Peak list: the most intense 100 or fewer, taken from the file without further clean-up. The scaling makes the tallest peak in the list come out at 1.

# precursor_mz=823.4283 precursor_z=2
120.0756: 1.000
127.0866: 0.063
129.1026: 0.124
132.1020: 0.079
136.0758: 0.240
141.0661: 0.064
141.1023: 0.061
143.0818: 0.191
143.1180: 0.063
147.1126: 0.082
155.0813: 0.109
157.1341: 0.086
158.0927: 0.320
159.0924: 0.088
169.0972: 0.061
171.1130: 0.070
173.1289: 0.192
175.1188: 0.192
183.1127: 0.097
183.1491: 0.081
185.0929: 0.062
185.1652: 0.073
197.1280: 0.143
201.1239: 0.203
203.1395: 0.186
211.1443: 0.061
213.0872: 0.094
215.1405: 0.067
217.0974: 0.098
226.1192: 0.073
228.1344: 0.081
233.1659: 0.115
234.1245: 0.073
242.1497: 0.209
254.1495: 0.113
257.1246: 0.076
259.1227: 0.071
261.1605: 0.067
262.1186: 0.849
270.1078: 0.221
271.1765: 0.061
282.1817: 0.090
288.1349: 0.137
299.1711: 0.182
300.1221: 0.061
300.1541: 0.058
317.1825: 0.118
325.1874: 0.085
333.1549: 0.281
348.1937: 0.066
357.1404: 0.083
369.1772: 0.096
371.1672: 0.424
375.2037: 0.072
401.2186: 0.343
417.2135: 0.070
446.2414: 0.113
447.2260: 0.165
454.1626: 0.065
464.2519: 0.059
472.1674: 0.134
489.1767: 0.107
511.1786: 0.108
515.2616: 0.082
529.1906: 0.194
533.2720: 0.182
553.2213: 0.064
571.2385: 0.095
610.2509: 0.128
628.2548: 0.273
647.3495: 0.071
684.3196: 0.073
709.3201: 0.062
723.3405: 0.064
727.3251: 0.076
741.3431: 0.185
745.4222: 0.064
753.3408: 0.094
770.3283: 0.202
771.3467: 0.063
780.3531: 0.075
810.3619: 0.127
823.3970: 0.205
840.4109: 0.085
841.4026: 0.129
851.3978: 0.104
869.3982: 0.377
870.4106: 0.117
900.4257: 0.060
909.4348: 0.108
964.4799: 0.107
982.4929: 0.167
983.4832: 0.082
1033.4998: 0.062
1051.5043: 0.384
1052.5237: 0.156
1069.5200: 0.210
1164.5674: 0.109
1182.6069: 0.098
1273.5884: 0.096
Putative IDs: {"AAVGPDSGDVISIFNAL": "99%"}
Modifications: none | Mass error: +3.7 ppm | Matched intensity: 33% | Backbone bonds with an ion: 11 of 16 | Taxon: Candidatus Methylomirabilis | Peptide ends: one end was not made by the enzyme
Ion assignments: 132.1020 [y(1)], 203.1395 [y(2)], 317.1825 [y(3)], 464.2519 [y(4)], 143.0818 [b(2)], 242.1497 [b(3)], 299.1711 [b(4)], 770.3283 [b(9)], 869.3982 [b(10)], 982.4929 [b(11)], 1069.5200 [b(12)], 1182.6069 [b(13)], 300.1541 [y(3)-NH3], 446.2414 [y(4)-H2O], 447.2260 [y(4)-NH3], 647.3495 [y(6)-NH3], 851.3978 [b(10)-H2O], 964.4799 [b(11)-H2O], 1051.5043 [b(12)-H2O], 271.1765 [a(4)], 841.4026 [a(10)], 228.1344 [internal-AVG], 254.1495 [internal-VGP], 270.1078 [internal-GPD], 300.1221 [internal-PDS], 325.1874 [internal-AVGP], 333.1549 [internal-FNA], 348.1937 [internal-SIF], 357.1404 [internal-GPDS], 369.1772 [internal-VGPD], 375.2037 [internal-IFN], 472.1674 [internal-PDSGD], 571.2385 [internal-PDSGDV]

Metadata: Sample origin: Candidatus Methylomirabilis lanthanidiphila. Recorded for this sample: material: enriched S-layer patches from bioreactor enrichment culture; medium: nitrite mineral medium with methane; extract: S-layer enrichment (SDS boiling, ultracentrifugation). Proteins were subjected to digestion with trypsin. Note that the instrument was Q Exactive.